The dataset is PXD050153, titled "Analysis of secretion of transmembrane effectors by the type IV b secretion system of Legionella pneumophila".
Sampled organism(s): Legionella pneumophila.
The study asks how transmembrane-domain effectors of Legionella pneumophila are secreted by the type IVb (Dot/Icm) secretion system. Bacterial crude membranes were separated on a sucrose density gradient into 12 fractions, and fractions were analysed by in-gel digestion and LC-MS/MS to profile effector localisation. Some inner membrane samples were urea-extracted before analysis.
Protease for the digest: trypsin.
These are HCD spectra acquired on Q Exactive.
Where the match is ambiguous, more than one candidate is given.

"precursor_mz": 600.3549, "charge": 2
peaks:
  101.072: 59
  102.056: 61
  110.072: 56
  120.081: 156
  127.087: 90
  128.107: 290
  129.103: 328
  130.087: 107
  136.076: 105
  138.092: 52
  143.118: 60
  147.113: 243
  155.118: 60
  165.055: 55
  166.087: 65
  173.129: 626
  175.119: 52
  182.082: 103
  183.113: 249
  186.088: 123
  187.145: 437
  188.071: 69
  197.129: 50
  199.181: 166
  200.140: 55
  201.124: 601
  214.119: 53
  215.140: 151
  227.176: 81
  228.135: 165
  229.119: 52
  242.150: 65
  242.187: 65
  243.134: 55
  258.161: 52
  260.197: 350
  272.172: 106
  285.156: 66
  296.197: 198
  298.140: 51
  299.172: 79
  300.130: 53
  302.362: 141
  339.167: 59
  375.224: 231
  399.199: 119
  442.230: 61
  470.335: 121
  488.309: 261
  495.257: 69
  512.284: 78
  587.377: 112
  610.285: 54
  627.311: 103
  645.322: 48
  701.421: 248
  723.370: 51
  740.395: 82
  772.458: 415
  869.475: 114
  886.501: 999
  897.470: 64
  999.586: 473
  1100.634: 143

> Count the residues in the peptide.
Peptide length = 11 residues.

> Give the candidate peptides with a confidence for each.
VTINANVLDLK
Est. probability: 0.99
Not ruled out: none in contention

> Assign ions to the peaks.
129.103 (y1-18) | 130.087 (y1-17) | 147.113 (y1) | 173.129 (a2) | 183.113 (b2-18) | 186.088 (NA internal) | 187.145 (TI-28 internal) | 197.129 (TI-18 internal) | 200.140 (IN-28 internal) | 201.124 (b2) | 214.119 (NV internal) | 215.140 (TI internal) | 228.135 (IN internal) | 229.119 (LD internal) | 242.187 (y2-18) | 260.197 (y2) | 285.156 (ANV internal) | 296.197 (b3-18) | 299.172 (INA internal) | 300.130 (NAN internal) | 375.224 (y3) | 399.199 (NANV internal) | 442.230 (NVLD internal) | 488.309 (y4) | 587.377 (y5) | 701.421 (y6) | 772.458 (y7) | 869.475 (y8-17) | 886.501 (y8) | 999.586 (y9) | 1100.634 (y10)

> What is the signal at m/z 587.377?
The peak at m/z 587.377 is the ion y5, which here means the last 5 residues (VLDLK), charge 1+.

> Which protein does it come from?
Outer membrane protein (JBK99_12835, A0A378KCP8), residues 375 to 385 (not unique: other genes encoding it, 3).